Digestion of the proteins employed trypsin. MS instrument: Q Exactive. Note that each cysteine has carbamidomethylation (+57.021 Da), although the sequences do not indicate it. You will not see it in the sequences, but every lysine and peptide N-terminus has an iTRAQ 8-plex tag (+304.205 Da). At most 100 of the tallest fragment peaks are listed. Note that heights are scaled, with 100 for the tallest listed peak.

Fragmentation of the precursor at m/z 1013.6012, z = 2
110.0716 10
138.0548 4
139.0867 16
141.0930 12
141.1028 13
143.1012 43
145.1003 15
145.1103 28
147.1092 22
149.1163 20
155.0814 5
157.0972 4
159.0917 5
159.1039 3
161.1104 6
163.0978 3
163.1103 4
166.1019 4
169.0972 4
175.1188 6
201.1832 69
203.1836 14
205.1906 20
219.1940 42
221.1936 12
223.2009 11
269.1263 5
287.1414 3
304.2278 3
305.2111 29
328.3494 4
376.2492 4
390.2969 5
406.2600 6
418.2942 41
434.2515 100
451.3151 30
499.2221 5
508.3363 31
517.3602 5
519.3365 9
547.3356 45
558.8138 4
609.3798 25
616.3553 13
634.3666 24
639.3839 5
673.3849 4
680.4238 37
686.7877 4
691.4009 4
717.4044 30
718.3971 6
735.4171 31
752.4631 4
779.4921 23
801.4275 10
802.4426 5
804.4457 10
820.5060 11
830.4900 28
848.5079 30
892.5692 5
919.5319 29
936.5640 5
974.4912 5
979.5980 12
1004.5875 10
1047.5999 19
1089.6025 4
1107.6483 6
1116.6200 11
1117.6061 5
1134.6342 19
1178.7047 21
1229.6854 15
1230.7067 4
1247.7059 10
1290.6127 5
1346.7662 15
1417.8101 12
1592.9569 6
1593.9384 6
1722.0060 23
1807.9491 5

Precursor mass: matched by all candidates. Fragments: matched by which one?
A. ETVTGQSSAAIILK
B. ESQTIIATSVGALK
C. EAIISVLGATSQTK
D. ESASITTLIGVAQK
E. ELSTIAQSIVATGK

Which one? E, ELSTIAQSIVATGK. Compare the matched b and y ions: 5 for A, 5 for B, 5 for C, 3 for D and 21 for E.

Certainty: 0.99
Identified fragments: 305.2111 tag ion | 406.2600 a_1 | 434.2515 b_1 | 451.3151 y_1 | 508.3363 y_2 | 519.3365 a_2 | 547.3356 b_2 | 609.3798 y_3 | 616.3553 b_3-H2O | 634.3666 b_3 | 680.4238 y_4 | 717.4044 b_4-H2O | 735.4171 b_4 | 779.4921 y_5 | 820.5060 a_5 | 830.4900 b_5-H2O | 848.5079 b_5 | 892.5692 y_6 | 919.5319 b_6 | 979.5980 y_7 | 1004.5875 precursor-H2O^2 | 1047.5999 b_7 | 1107.6483 y_8 | 1116.6200 b_8-H2O | 1117.6061 b_8-NH3 | 1134.6342 b_8 | 1178.7047 y_9 | 1229.6854 b_9-H2O | 1230.7067 b_9-NH3 | 1247.7059 b_9 | 1346.7662 b_10 | 1417.8101 b_11 | 1592.9569 y_13